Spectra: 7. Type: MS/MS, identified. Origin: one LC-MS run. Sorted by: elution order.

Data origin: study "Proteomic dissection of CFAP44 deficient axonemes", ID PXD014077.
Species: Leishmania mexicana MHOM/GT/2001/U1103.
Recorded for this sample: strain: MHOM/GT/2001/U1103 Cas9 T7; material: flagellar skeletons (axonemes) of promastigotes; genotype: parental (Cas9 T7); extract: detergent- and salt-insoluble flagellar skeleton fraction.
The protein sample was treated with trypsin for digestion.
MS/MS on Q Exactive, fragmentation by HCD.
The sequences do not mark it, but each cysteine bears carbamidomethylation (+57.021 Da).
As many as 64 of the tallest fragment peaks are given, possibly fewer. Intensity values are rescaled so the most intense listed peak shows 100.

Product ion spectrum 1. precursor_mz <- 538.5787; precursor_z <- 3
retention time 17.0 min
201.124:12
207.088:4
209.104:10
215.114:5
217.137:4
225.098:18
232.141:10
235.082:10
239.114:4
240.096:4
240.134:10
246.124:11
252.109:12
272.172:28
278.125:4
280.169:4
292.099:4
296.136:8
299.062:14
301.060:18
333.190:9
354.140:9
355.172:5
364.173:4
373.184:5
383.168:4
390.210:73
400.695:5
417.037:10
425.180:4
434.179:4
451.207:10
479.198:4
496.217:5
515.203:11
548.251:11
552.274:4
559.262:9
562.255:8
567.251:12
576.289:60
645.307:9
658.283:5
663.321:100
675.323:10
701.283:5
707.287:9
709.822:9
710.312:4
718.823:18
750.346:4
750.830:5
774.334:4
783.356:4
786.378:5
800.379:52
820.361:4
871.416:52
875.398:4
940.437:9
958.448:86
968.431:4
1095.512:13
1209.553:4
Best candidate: LSGM[Oxidation]NHSAHSWGTGR (confidence 0.99)
Peak assignments:
201.124:12 <b2>
207.088:4 <int(HS-H2O)>
209.104:10 <int(AH)>
215.114:5 <y2-NH3>
217.137:4 <unknown>
225.098:18 <int(HS)>
232.141:10 <y2>
235.082:10 <unknown>
239.114:4 <unknown>
240.096:4 <unknown>
240.134:10 <b3-H2O>
246.124:11 <unknown>
252.109:12 <int(NH)>
272.172:28 <unknown>
278.125:4 <int(HSA-H2O)>
280.169:4 <unknown>
292.099:4 <int(SGM[Oxidation])>
296.136:8 <int(HSA)>
299.062:14 <unknown>
301.060:18 <unknown>
333.190:9 <y3>
354.140:9 <unknown>
355.172:5 <unknown>
364.173:4 <unknown>
373.184:5 <y4-NH3>
383.168:4 <int(SAHS)>
390.210:73 <y4>
400.695:5 <y7²⁺>
417.037:10 <unknown>
425.180:4 <unknown>
434.179:4 <unknown>
451.207:10 <unknown>
479.198:4 <unknown>
496.217:5 <unknown>
515.203:11 <unknown>
548.251:11 <y10²⁺>
552.274:4 <unknown>
559.262:9 <y5-NH3>
562.255:8 <unknown>
567.251:12 <unknown>
576.289:60 <y5>
645.307:9 <y6-H2O>
658.283:5 <unknown>
663.321:100 <y6>
675.323:10 <unknown>
701.283:5 <unknown>
707.287:9 <unknown>
709.822:9 <unknown>
710.312:4 <unknown>
718.823:18 <y14-CH4SO²⁺>
750.346:4 <unknown>
750.830:5 <y14²⁺>
774.334:4 <unknown>
783.356:4 <y7-NH3>
786.378:5 <unknown>
800.379:52 <y7>
820.361:4 <unknown>
871.416:52 <y8>
875.398:4 <unknown>
940.437:9 <y9-H2O>
958.448:86 <y9>
968.431:4 <unknown>
1095.512:13 <y10>
1209.553:4 <y11>

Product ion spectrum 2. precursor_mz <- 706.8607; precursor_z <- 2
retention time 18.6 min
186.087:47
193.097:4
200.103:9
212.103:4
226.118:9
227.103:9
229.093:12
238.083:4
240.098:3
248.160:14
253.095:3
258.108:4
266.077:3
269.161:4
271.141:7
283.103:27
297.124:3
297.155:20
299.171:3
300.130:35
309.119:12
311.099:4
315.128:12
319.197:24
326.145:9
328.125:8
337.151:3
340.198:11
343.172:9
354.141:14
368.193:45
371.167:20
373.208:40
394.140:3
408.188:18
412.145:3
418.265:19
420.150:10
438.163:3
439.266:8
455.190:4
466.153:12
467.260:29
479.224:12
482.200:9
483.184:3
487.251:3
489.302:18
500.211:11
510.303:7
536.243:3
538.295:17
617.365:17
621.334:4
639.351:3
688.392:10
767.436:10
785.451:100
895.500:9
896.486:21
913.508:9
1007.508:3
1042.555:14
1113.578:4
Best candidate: ANNAEQPAGAAVATK (confidence 0.99)
Organism: Leishmania mexicana
Peak assignments:
186.087:47 <b2>
193.097:4 <unknown>
200.103:9 <int(AGA)>
212.103:4 <unknown>
226.118:9 <int(QP)>
227.103:9 <unknown>
229.093:12 <int(NN)>
238.083:4 <unknown>
240.098:3 <int(EQ-H2O)>
248.160:14 <y2>
253.095:3 <unknown>
258.108:4 <int(EQ)>
266.077:3 <unknown>
269.161:4 <unknown>
271.141:7 <int(AGAA)>
283.103:27 <b3-NH3>
297.124:3 <unknown>
297.155:20 <int(QPA)>
299.171:3 <int(GAAV)>
300.130:35 <b3>
309.119:12 <unknown>
311.099:4 <unknown>
315.128:12 <int(NAE)>
319.197:24 <y3>
326.145:9 <unknown>
328.125:8 <unknown>
337.151:3 <unknown>
340.198:11 <unknown>
343.172:9 <a4>
354.141:14 <b4-NH3>
368.193:45 <int(PAGAA)>
371.167:20 <b4>
373.208:40 <unknown>
394.140:3 <unknown>
408.188:18 <unknown>
412.145:3 <unknown>
418.265:19 <y4>
420.150:10 <unknown>
438.163:3 <unknown>
439.266:8 <unknown>
455.190:4 <unknown>
466.153:12 <unknown>
467.260:29 <int(PAGAAV)>
479.224:12 <unknown>
482.200:9 <b5-H2O>
483.184:3 <b5-NH3>
487.251:3 <unknown>
489.302:18 <y5>
500.211:11 <b5>
510.303:7 <unknown>
536.243:3 <unknown>
538.295:17 <unknown>
617.365:17 <y7>
621.334:4 <unknown>
639.351:3 <unknown>
688.392:10 <y8>
767.436:10 <y9-H2O>
785.451:100 <y9>
895.500:9 <y10-H2O>
896.486:21 <y10-NH3>
913.508:9 <y10>
1007.508:3 <unknown>
1042.555:14 <y11>
1113.578:4 <unknown>

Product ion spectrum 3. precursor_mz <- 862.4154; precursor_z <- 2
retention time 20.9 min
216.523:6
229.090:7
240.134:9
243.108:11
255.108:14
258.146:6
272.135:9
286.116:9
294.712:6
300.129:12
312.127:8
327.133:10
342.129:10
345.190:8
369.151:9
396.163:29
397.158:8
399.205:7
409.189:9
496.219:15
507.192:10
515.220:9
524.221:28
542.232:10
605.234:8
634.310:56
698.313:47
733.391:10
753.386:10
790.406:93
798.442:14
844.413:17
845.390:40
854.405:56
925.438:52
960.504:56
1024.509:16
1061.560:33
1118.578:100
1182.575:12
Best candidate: AGGGGGGQGTVAGVTTSSM[Oxidation]R (confidence 0.90)
Organism: Leishmania mexicana
Peak assignments:
216.523:6 <unknown>
229.090:7 <unknown>
240.134:9 <int(GTV-H2O)>
243.108:11 <b4>
255.108:14 <unknown>
258.146:6 <int(GTV)>
272.135:9 <a5>
286.116:9 <unknown>
294.712:6 <unknown>
300.129:12 <b5>
312.127:8 <unknown>
327.133:10 <unknown>
342.129:10 <unknown>
345.190:8 <y3-CH4SO>
369.151:9 <unknown>
396.163:29 <b7-H2O>
397.158:8 <unknown>
399.205:7 <unknown>
409.189:9 <y3>
496.219:15 <y4>
507.192:10 <unknown>
515.220:9 <unknown>
524.221:28 <b8-H2O>
542.232:10 <b8>
605.234:8 <unknown>
634.310:56 <y6-CH4SO>
698.313:47 <y6>
733.391:10 <unknown>
753.386:10 <unknown>
790.406:93 <y8-CH4SO>
798.442:14 <unknown>
844.413:17 <unknown>
845.390:40 <unknown>
854.405:56 <y8>
925.438:52 <y9>
960.504:56 <y10-CH4SO>
1024.509:16 <y10>
1061.560:33 <y11-CH4SO>
1118.578:100 <y12-CH4SO>
1182.575:12 <y12>

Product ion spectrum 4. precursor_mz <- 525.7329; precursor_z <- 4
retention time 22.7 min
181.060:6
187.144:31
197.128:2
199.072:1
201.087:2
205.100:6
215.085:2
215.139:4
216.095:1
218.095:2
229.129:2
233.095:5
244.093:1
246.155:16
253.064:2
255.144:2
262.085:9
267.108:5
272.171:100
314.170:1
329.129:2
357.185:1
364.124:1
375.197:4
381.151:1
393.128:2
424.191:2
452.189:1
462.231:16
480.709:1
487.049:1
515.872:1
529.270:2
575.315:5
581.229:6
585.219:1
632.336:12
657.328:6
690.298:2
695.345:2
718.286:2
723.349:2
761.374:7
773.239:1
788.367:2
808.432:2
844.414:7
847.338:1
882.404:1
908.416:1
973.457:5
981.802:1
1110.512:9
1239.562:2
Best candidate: MTIAENHEHEM[Oxidation]EGLSEAR (confidence 0.90)
Organism: Leishmania mexicana
Peak assignments:
181.060:6 <unknown>
187.144:31 <unknown>
197.128:2 <unknown>
199.072:1 <unknown>
201.087:2 <unknown>
205.100:6 <a2>
215.085:2 <b2-H2O>
215.139:4 <unknown>
216.095:1 <unknown>
218.095:2 <unknown>
229.129:2 <y2-NH3>
233.095:5 <b2>
244.093:1 <unknown>
246.155:16 <y2>
253.064:2 <unknown>
255.144:2 <unknown>
262.085:9 <unknown>
267.108:5 <unknown>
272.171:100 <unknown>
314.170:1 <int(IAE)>
329.129:2 <unknown>
357.185:1 <y3-H2O>
364.124:1 <unknown>
375.197:4 <y3>
381.151:1 <int(ENH)>
393.128:2 <unknown>
424.191:2 <unknown>
452.189:1 <int(AENH)>
462.231:16 <y4>
480.709:1 <unknown>
487.049:1 <unknown>
515.872:1 <unknown>
529.270:2 <unknown>
575.315:5 <y5>
581.229:6 <unknown>
585.219:1 <unknown>
632.336:12 <y6>
657.328:6 <unknown>
690.298:2 <unknown>
695.345:2 <unknown>
718.286:2 <unknown>
723.349:2 <unknown>
761.374:7 <y7>
773.239:1 <unknown>
788.367:2 <unknown>
808.432:2 <unknown>
844.414:7 <y8-CH4SO>
847.338:1 <unknown>
882.404:1 <unknown>
908.416:1 <y8>
973.457:5 <y9-CH4SO>
981.802:1 <unknown>
1110.512:9 <y10-CH4SO>
1239.562:2 <y11-CH4SO>

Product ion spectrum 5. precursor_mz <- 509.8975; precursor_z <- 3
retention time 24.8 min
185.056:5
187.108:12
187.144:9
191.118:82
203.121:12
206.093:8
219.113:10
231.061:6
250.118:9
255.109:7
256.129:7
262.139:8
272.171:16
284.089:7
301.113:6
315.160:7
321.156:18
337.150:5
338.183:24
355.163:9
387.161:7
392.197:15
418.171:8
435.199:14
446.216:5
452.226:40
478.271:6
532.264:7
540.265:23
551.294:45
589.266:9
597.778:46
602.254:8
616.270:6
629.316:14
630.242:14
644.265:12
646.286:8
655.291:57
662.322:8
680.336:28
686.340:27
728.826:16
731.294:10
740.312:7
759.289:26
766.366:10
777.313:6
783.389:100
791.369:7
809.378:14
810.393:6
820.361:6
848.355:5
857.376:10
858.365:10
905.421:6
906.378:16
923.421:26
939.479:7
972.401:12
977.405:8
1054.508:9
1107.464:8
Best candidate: AFDDRNEEVNYR (confidence 0.99)
Organism: Leishmania mexicana
Peak assignments:
185.056:5 <unknown>
187.108:12 <unknown>
187.144:9 <unknown>
191.118:82 <a2>
203.121:12 <unknown>
206.093:8 <unknown>
219.113:10 <b2>
231.061:6 <int(DD)>
250.118:9 <unknown>
255.109:7 <unknown>
256.129:7 <unknown>
262.139:8 <unknown>
272.171:16 <unknown>
284.089:7 <unknown>
301.113:6 <unknown>
315.160:7 <unknown>
321.156:18 <y2-NH3>
337.150:5 <unknown>
338.183:24 <y2>
355.163:9 <unknown>
387.161:7 <int(DDR)>
392.197:15 <unknown>
418.171:8 <unknown>
435.199:14 <y3-NH3>
446.216:5 <unknown>
452.226:40 <y3>
478.271:6 <unknown>
532.264:7 <unknown>
540.265:23 <y8²⁺>
551.294:45 <y4>
589.266:9 <y9-NH3²⁺>
597.778:46 <y9²⁺>
602.254:8 <unknown>
616.270:6 <unknown>
629.316:14 <unknown>
630.242:14 <unknown>
644.265:12 <unknown>
646.286:8 <y10-H2O²⁺>
655.291:57 <y10²⁺>
662.322:8 <y5-H2O>
680.336:28 <y5>
686.340:27 <unknown>
728.826:16 <y11²⁺>
731.294:10 <unknown>
740.312:7 <unknown>
759.289:26 <unknown>
766.366:10 <unknown>
777.313:6 <unknown>
783.389:100 <unknown>
791.369:7 <y6-H2O>
809.378:14 <y6>
810.393:6 <unknown>
820.361:6 <a7>
848.355:5 <b7>
857.376:10 <unknown>
858.365:10 <unknown>
905.421:6 <unknown>
906.378:16 <unknown>
923.421:26 <y7>
939.479:7 <unknown>
972.401:12 <unknown>
977.405:8 <b8>
1054.508:9 <unknown>
1107.464:8 <unknown>

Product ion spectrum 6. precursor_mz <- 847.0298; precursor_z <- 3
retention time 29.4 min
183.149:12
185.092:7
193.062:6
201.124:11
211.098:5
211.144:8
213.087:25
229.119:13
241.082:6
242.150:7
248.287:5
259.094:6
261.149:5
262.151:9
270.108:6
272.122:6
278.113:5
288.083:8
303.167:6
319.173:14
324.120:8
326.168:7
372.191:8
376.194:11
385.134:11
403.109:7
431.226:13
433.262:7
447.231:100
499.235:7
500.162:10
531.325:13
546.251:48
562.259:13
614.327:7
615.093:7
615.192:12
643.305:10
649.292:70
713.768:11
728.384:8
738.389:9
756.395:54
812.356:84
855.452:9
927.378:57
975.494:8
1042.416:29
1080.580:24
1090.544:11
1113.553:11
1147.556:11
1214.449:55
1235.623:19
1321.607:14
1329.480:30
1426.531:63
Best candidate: SSKQDPIVEEPDGDDDYSDANSR (confidence 0.99)
Organism: Leishmania mexicana
Peak assignments:
183.149:12 <int(PI-CO)>
185.092:7 <int(DP-CO)>
193.062:6 <unknown>
201.124:11 <int(VE-CO)>
211.098:5 <unknown>
211.144:8 <int(PI)>
213.087:25 <int(DP)>
229.119:13 <int(VE)>
241.082:6 <int(EE-H2O)>
242.150:7 <unknown>
248.287:5 <unknown>
259.094:6 <int(EE)>
261.149:5 <unknown>
262.151:9 <y2>
270.108:6 <int(PDG)>
272.122:6 <unknown>
278.113:5 <unknown>
288.083:8 <int(DGD)>
303.167:6 <b3>
319.173:14 <unknown>
324.120:8 <unknown>
326.168:7 <unknown>
372.191:8 <int(KQD)>
376.194:11 <y3>
385.134:11 <int(PDGD)>
403.109:7 <int(DGDD)>
431.226:13 <b4>
433.262:7 <unknown>
447.231:100 <y4>
499.235:7 <unknown>
500.162:10 <int(PDGDD)>
531.325:13 <unknown>
546.251:48 <b5>
562.259:13 <y5>
614.327:7 <unknown>
615.093:7 <unknown>
615.192:12 <int(PDGDDD)>
643.305:10 <b6>
649.292:70 <y6>
713.768:11 <y13²⁺>
728.384:8 <unknown>
738.389:9 <b7-H2O>
756.395:54 <b7>
812.356:84 <y7>
855.452:9 <b8>
927.378:57 <y8>
975.494:8 <unknown>
1042.416:29 <y9>
1080.580:24 <unknown>
1090.544:11 <unknown>
1113.553:11 <b10>
1147.556:11 <unknown>
1214.449:55 <y11>
1235.623:19 <unknown>
1321.607:14 <unknown>
1329.480:30 <y12>
1426.531:63 <y13>

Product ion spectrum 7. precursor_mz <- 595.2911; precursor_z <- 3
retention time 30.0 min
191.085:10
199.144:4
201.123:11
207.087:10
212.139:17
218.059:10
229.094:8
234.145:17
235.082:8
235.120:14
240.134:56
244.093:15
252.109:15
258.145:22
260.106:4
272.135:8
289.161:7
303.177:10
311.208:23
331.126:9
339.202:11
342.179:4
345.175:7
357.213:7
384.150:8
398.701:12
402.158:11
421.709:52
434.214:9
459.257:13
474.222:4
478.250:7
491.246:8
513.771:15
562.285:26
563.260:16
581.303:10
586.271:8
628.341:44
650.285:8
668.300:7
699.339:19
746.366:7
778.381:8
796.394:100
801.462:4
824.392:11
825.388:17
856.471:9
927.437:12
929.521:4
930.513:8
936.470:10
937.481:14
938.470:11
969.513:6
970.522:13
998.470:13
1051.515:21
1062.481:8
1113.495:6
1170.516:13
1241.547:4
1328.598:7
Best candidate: VGTVVSAGDAMPHAQESK (confidence 0.99)
Organism: Leishmania mexicana
Peak assignments:
191.085:10 <unknown>
199.144:4 <unknown>
201.123:11 <unknown>
207.087:10 <unknown>
212.139:17 <unknown>
218.059:10 <unknown>
229.094:8 <unknown>
234.145:17 <y2>
235.082:8 <unknown>
235.120:14 <unknown>
240.134:56 <b3-H2O>
244.093:15 <int(AGD)>
252.109:15 <unknown>
258.145:22 <b3>
260.106:4 <unknown>
272.135:8 <unknown>
289.161:7 <unknown>
303.177:10 <unknown>
311.208:23 <unknown>
331.126:9 <int(SAGD)>
339.202:11 <b4-H2O>
342.179:4 <unknown>
345.175:7 <y3-H2O>
357.213:7 <b4>
384.150:8 <unknown>
398.701:12 <y7²⁺>
402.158:11 <unknown>
421.709:52 <unknown>
434.214:9 <int(PHAQ)>
459.257:13 <unknown>
474.222:4 <y4-NH3>
478.250:7 <unknown>
491.246:8 <y4>
513.771:15 <unknown>
562.285:26 <y5>
563.260:16 <int(PHAQE)>
581.303:10 <unknown>
586.271:8 <unknown>
628.341:44 <unknown>
650.285:8 <int(PHAQES)>
668.300:7 <unknown>
699.339:19 <y6>
746.366:7 <unknown>
778.381:8 <y7-H2O>
796.394:100 <y7>
801.462:4 <unknown>
824.392:11 <unknown>
825.388:17 <unknown>
856.471:9 <unknown>
927.437:12 <y8>
929.521:4 <unknown>
930.513:8 <unknown>
936.470:10 <unknown>
937.481:14 <unknown>
938.470:11 <unknown>
969.513:6 <unknown>
970.522:13 <unknown>
998.470:13 <y9>
1051.515:21 <unknown>
1062.481:8 <unknown>
1113.495:6 <y10>
1170.516:13 <y11>
1241.547:4 <y12>
1328.598:7 <y13>